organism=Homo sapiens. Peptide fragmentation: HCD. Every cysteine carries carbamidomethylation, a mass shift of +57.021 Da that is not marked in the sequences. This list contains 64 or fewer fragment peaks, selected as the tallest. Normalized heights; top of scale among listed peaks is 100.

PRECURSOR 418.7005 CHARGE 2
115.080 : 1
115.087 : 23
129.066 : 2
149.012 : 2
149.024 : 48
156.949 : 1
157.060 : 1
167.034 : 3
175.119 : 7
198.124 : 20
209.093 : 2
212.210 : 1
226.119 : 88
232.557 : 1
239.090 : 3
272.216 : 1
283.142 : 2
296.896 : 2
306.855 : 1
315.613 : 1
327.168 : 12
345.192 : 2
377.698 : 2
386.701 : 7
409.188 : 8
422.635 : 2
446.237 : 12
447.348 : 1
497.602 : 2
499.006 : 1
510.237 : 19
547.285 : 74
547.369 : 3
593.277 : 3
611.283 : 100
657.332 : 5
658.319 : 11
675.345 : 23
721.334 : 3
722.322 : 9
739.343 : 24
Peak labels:
175.119	y1+ +R
409.188	y3+ +SM[+15.9949]
510.237	y4+ +T
611.283	y5+ +T
739.343	y6+ +Q
226.119	b2+ +PQ
327.168	b3+ +T
345.192	y3-CH4SO+
446.237	y4-CH4SO+
547.285	y5-CH4SO+
593.277	y5-H2O+
675.345	y6-CH4SO+
721.334	y6-H2O+
722.322	y6-NH3+
209.093	b2-NH3+
198.124	a2+
386.701	parent-CH4SO++
Best candidate: PQTTSM[+15.9949]R
P(correct): 99%
Elemental formula: C32H57N11O13S
Calculated mass: 835.3858 Da
Precursor mass error: +0.8 ppm
Matched intensity: 77%
Cleavages seen: 5 of 6
Protein match: Rab GDP dissociation inhibitor alpha (GDI1, P31150)
Neutral mass: 835.386 Da
Residues whose order the peaks leave open: S5-M6